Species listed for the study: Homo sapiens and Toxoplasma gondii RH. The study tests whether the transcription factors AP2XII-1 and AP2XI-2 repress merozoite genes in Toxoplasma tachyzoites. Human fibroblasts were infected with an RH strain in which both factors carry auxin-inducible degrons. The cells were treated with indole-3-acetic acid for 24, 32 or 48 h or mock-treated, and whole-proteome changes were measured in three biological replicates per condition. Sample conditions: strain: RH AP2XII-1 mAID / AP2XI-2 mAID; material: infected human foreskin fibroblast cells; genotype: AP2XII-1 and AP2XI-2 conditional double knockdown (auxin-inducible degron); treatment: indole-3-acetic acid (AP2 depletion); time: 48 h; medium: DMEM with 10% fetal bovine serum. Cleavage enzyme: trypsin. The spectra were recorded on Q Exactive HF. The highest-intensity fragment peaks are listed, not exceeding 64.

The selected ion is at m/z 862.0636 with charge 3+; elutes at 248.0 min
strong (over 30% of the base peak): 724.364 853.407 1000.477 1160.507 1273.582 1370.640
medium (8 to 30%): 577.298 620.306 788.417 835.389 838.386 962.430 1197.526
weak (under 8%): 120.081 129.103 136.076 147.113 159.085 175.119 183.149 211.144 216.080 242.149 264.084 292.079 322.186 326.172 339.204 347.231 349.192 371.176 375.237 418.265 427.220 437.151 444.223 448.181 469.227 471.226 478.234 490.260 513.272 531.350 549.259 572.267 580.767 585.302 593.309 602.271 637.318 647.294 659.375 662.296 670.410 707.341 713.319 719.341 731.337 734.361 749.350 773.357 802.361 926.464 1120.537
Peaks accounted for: [(175.119, "y1 +R"), (375.237, "y3 +SL"), (490.260, "y4 +D"), (577.298, "y5 +S"), (724.364, "y6 +F"), (853.407, "y7 +E"), (1000.477, "y8 +F"), (1160.507, "y9 +C[Carbamidomethyl]"), (1273.582, "y10 +L"), (1370.640, "y11 +P"), (602.271, "b6"), (749.350, "b7 +F"), (707.341, "y6-NH3"), (835.389, "y7-H2O"), (731.337, "b7-H2O"), (962.430, "b10-H2O"), (1197.526, "b12-NH3"), (647.294, "b13-H2O^2"), (183.149, "internal PL-CO"), (211.144, "internal PL"), (371.176, "internal PLC[Carbamidomethyl]"), (437.151, "internal C[Carbamidomethyl]FE"), (120.081, "F immonium")]
Best hit: EKDAGTFSGSFSPLC[Carbamidomethyl]FEFSDSLR
Estimated confidence: very high, 99%
Competing matches: none found
Calculated monoisotopic mass: 2583.1588 Da
Precursor mass error: +3.9 ppm
Intensity explained: 76%
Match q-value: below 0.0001
Protein: Pyrophosphate--fructose 6-phosphate 1-phosphotransferase (BN1205_067980, B9Q857)
Protein positions: 1043-1065
Organism: Toxoplasma gondii